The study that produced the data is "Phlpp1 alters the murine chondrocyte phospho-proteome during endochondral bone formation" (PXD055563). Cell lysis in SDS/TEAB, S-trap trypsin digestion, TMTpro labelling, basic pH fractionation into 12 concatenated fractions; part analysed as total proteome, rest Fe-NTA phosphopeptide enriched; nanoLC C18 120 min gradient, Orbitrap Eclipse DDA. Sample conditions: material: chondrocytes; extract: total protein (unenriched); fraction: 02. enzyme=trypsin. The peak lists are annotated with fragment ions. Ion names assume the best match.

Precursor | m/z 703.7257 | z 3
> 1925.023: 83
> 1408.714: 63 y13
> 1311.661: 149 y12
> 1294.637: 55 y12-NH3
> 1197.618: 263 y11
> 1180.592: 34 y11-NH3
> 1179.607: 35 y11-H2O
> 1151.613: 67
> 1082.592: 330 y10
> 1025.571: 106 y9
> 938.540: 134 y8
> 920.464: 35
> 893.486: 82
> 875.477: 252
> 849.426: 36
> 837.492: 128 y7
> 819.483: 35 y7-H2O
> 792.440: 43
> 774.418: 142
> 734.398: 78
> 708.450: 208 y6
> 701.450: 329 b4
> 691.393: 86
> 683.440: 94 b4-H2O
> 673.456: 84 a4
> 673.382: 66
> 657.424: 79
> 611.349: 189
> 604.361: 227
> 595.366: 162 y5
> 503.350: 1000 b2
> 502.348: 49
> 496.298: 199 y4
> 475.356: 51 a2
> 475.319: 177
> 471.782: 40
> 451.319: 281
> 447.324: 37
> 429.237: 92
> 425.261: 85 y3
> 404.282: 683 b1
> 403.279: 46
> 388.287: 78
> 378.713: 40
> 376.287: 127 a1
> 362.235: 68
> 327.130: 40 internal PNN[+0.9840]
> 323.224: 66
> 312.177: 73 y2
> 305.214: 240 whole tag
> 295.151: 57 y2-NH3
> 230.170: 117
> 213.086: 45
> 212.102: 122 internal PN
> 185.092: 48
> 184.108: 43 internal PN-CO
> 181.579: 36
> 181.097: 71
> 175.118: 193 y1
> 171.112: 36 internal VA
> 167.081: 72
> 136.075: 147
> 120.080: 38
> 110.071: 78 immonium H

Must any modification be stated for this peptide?
Yes. Modification entry: a TMTpro tag on the N-terminus and deamidation on N7.

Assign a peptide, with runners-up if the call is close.
* [+304.2071]-VVPTPNN[+0.9840]GSTELVALHR (99%)

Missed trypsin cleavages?
Missed sites: 0.

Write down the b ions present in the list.
b1, b2 and b4.

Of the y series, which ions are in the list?
y1, y2, y3, y4, y5, y6, y7, y8, y9, y10, y11, y12 and y13.